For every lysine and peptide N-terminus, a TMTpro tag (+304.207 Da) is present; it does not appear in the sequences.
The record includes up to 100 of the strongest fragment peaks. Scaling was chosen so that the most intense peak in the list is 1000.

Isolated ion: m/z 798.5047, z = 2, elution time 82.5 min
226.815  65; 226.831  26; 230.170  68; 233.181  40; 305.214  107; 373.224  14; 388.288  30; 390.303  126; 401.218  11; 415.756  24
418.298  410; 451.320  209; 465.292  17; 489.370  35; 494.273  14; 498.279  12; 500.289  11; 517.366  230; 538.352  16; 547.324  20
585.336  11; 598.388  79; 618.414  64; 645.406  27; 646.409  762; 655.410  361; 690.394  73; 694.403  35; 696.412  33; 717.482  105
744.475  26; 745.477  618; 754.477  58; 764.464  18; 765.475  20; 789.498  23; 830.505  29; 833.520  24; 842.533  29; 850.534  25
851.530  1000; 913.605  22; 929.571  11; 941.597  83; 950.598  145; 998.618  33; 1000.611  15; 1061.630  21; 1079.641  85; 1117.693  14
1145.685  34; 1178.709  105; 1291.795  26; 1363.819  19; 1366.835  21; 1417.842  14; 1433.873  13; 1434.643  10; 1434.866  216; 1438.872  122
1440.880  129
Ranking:
1. LVEVPVGFK, probability 0.99
Elemental formula: C64[13C]14H128N12[15N]4O18; Calculated mass: 1594.9944 Da; Precursor error: +0.3 ppm; Intensity explained: 79%; Backbone bonds with an ion: 8 of 8; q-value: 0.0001; Neutral mass: 1594.995 Da; Order not fixed by the main ion series: none
What each peak is: 451.320 [y1]; 598.388 [y2]; 655.410 [y3]; 754.477 [y4]; 851.530 [y5]; 950.598 [y6]; 1079.641 [y7]; 1178.709 [y8]; 418.298 [b1]; 517.366 [b2]; 646.409 [b3]; 745.477 [b4]; 842.533 [b5]; 941.597 [b6]; 998.618 [b7]; 1145.685 [b8]; 1061.630 [y7-H2O]; 390.303 [a1]; 489.370 [a2]; 618.414 [a3]; 717.482 [a4]; 913.605 [a6]; 1117.693 [a8]; 789.498 [precursor-H2O 2+]; 401.218 [internal-PVGF]; 305.214 [cleaved tag]

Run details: Digestion of the proteins employed trypsin. What were the spectra measured on? Orbitrap Fusion Lumos.